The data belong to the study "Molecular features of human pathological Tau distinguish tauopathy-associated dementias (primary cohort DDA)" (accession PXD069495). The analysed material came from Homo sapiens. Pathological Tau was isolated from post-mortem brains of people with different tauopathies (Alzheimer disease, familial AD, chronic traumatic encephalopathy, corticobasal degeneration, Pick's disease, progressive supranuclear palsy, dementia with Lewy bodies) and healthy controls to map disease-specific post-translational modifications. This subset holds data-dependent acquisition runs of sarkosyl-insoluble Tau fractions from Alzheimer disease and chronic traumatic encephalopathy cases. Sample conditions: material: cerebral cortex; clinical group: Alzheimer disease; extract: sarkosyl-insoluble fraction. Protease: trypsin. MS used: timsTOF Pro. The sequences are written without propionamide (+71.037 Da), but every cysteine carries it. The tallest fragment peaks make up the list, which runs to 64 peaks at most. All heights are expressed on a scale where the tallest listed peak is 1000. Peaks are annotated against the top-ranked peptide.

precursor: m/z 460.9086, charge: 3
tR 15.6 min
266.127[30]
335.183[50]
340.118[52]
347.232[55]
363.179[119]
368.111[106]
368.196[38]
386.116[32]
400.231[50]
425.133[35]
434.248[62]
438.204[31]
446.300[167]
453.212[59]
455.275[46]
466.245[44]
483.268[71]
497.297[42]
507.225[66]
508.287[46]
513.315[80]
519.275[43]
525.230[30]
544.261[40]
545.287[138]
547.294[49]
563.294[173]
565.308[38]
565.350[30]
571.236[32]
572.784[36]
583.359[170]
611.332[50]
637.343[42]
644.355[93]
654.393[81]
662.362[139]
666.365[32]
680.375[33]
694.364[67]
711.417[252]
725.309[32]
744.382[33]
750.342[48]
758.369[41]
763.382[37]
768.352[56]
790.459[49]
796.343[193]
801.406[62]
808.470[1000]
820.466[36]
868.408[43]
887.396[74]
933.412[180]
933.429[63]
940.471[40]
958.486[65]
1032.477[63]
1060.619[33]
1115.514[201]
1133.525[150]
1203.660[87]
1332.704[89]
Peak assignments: 400.231 [y3], 513.315 [y4], 744.382 [y6], 801.406 [y7], 483.268 [b5], 637.343 [b7], 694.364 [b8], 868.408 [b9], 466.245 [b5-NH3], 563.294 [b6-NH3], 455.275 [a5], 666.365 [a8]
Best candidate: GTRPAPGGCIQPR
Probability correct: 90%
Close rivals: none found
Mods: only the fixed ones; Molecular formula: C57H97N21O17S; Mass error: -3.8 ppm; Share of listed intensity explained: 13%; Measured neutral mass: 1379.704 Da; Order not fixed by the main ion series: G1-A5, Q11-R13